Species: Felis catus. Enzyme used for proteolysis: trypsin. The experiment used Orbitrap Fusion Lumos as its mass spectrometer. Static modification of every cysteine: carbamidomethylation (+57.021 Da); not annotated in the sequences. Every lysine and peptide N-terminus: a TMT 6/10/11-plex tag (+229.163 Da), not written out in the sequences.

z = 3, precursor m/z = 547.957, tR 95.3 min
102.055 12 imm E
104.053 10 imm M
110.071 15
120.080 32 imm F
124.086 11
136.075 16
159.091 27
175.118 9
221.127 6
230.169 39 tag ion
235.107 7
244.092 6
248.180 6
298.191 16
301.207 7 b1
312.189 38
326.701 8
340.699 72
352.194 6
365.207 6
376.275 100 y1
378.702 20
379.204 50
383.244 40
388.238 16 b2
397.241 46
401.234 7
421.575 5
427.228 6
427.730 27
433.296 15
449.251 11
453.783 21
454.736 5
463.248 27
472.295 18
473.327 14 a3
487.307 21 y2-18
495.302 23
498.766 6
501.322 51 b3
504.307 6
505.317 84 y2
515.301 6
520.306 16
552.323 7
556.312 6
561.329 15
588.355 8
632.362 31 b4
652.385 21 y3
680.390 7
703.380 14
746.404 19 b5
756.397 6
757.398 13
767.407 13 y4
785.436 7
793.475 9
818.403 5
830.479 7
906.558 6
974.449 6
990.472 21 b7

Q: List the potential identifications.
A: ASLMNEDFEK
Posterior probability: 0.99